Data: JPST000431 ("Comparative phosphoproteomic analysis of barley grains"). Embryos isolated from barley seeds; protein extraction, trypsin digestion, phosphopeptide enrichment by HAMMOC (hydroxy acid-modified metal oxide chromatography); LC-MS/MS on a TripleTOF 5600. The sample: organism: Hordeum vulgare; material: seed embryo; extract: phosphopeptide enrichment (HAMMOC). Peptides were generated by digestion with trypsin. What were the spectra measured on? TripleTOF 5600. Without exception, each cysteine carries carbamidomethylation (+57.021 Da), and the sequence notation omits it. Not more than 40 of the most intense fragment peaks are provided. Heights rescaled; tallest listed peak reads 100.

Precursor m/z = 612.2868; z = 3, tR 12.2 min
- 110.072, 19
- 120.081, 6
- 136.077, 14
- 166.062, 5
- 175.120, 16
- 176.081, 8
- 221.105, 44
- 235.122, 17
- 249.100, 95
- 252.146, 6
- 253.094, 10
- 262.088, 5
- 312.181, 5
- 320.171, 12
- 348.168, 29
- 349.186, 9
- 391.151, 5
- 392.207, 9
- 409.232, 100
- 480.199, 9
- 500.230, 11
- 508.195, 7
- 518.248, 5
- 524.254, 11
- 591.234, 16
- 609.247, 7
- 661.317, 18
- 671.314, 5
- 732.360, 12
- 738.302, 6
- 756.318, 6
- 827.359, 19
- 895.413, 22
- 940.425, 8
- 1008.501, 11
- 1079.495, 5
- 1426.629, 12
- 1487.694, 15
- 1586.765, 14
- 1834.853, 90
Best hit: [Gln->pyro-Glu]-QHVCTFALYAHDPHR, 0.99
Elemental formula: C82H115N25O22S
Calculated monoisotopic mass: 1833.8369 Da
Mass error: +0.9 ppm
Intensity explained: 91%
Bonds covered: 13 of 14
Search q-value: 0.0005
Residues whose order the peaks leave open: Q1-H2
Ions assigned: imm(H) (110.072), imm(F) (120.081), imm(Y) (136.077), y1 (175.120), a2 (221.105), internal PH (235.122), b2 (249.100), internal HD (253.094), internal CT (262.088), y2 (312.181), a3 (320.171), b3 (348.168), y3-NH3 (392.207), y3 (409.232), b4 (508.195), y4 (524.254), b5-H2O (591.234), b5 (609.247), y5 (661.317), y6 (732.360), b6-H2O (738.302), b6 (756.318), b7 (827.359), y7 (895.413), b8 (940.425), y8 (1008.501), b12 (1426.629), y12 (1487.694), y13 (1586.765), prec (1834.853)